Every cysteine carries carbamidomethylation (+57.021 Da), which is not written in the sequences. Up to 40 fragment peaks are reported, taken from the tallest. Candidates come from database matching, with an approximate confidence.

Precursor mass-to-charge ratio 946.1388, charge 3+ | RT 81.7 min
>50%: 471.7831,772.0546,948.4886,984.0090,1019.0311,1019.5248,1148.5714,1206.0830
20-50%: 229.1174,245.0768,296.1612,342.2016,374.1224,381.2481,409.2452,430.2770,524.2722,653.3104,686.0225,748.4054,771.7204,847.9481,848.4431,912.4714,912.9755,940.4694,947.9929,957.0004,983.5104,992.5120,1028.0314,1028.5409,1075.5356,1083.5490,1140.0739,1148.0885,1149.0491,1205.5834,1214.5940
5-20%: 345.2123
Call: (pyro)-QALLDEEAAAEAELEAAADRRAEALAR
Confidence in the match: probable, 90%
Mods: cyclisation to pyroglutamate on the N-terminus
Formula: C118H194N36O45
Theoretical neutral mass: 2835.3999 Da
Mass error: -1.9 ppm
Residues the ladder does not order: Q1-L3, A10-D19, R20-E23, A24-R27
Peak annotations: LD internal = 229.1174; DE internal = 245.0768; b_3 = 296.1612; LLD internal = 342.2016; DEE internal = 374.1224; a_4 = 381.2481; b_4 = 409.2452; y_4 = 430.2770; y_8^2+ = 471.7831; b_5 = 524.2722; b_6 = 653.3104; y_14-NH3^2+ = 748.4054; y_16-H2O^2+ = 847.9481; y_16-NH3^2+ = 848.4431; y_17-H2O^2+ = 912.4714; y_17-H2O^2+ M+1 = 912.9755; p-NH3^3+ = 940.4694; y_18-H2O^2+ = 947.9929; y_18-NH3^2+ = 948.4886; y_18^2+ = 957.0004; y_19-H2O^2+ = 983.5104; y_19-NH3^2+ = 984.0090; y_19^2+ = 992.5120; y_20-H2O^2+ = 1019.0311; y_20-NH3^2+ = 1019.5248; y_20^2+ = 1028.0314; y_20^2+ M+1 = 1028.5409; y_21-H2O^2+ = 1083.5490; y_22-NH3^2+ = 1148.5714; y_23-H2O^2+ = 1205.5834; y_23-NH3^2+ = 1206.0830; y_23^2+ = 1214.5940

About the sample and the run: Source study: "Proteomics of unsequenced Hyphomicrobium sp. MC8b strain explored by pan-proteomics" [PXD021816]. The sample under study is from Hyphomicrobium sp. MC8b. Recorded for this sample: strain: MC8b; material: cells; medium: mineral minimal medium; time: exponential phase; genome: PRJEB40967. Digestion was done with trypsin. Spectrometer: Q Exactive HF.